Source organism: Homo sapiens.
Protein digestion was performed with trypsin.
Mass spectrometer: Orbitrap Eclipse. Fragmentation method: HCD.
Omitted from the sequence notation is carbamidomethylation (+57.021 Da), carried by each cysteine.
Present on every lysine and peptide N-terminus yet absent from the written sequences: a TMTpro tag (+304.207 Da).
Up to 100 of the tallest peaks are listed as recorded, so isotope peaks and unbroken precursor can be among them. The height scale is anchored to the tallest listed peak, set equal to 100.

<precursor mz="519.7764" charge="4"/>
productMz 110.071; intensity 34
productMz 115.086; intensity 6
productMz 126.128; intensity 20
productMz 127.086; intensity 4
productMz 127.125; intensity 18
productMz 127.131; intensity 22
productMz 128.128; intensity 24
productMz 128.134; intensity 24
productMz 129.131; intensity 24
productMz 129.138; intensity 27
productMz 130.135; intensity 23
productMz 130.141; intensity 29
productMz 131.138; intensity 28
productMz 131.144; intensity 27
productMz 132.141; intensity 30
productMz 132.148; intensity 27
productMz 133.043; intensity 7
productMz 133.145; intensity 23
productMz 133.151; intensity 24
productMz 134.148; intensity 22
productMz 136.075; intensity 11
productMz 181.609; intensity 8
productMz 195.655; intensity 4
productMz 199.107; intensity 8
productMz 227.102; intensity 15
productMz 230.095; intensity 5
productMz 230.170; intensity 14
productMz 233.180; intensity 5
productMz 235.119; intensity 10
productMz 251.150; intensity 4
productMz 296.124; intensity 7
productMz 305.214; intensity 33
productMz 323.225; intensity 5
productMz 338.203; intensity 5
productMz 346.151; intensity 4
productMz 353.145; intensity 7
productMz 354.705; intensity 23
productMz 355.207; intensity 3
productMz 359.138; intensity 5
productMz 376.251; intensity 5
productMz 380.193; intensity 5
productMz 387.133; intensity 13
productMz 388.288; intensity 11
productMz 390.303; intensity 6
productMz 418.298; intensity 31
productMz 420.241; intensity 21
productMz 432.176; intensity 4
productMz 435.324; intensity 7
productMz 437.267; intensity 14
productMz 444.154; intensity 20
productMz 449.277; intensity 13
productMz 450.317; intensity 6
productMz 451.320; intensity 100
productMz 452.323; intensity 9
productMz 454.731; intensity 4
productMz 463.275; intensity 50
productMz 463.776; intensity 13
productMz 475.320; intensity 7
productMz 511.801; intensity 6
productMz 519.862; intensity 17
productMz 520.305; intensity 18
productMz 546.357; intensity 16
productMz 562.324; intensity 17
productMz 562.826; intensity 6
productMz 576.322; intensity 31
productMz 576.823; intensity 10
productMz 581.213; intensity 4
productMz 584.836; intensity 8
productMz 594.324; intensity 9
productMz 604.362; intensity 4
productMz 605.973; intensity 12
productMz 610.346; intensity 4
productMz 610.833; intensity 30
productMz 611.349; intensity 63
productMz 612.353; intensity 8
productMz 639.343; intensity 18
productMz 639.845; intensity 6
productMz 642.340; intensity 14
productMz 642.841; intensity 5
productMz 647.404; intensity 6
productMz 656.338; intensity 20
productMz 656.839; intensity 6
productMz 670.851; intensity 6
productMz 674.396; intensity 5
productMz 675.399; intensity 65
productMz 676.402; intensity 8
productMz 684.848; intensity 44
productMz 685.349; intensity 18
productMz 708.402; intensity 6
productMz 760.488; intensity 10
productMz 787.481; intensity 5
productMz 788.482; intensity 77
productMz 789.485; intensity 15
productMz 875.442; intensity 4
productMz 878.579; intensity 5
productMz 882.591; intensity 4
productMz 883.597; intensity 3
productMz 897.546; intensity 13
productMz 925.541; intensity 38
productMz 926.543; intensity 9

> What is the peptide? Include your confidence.
LQEIHPECGPCK
Est. probability: 99%

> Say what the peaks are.
y1 at 451.320, y2 at 611.349, y3 at 708.402, y3++ at 354.705, b1 at 418.298, b2 at 546.357, b3 at 675.399, b4 at 788.482, b5 at 925.541, b5++ at 463.275, b6++ at 511.801, b7++ at 576.322, b8++ at 656.338, b9++ at 684.848, y2-NH3 at 594.324, a1 at 390.303, a3 at 647.404, a4 at 760.488, a5 at 897.546, internal PE-CO at 199.107, internal PE at 227.102, internal HP at 235.119, internal IH at 251.150, internal EIH at 380.193, internal PEC at 387.133, internal PECG at 444.154, imm H at 110.071, imm C(cam) at 133.043, tag ion at 305.214, tag reporter at 126.128, tag reporter at 127.125, tag reporter at 127.131, tag reporter at 128.128, tag reporter at 128.134, tag reporter at 129.131, tag reporter at 129.138, tag reporter at 130.135, tag reporter at 130.141, tag reporter at 131.138, tag reporter at 131.144, tag reporter at 132.141, tag reporter at 132.148, tag reporter at 133.145, tag reporter at 133.151, tag reporter at 134.148, y3++ iso1 at 355.207, y1 iso1 at 452.323, b5++ iso1 at 463.776, b7++ iso1 at 576.823, y2 iso1 at 612.353, b8++ iso1 at 656.839, b3 iso1 at 676.402, b9++ iso1 at 685.349, b4 iso1 at 789.485, b5 iso1 at 926.543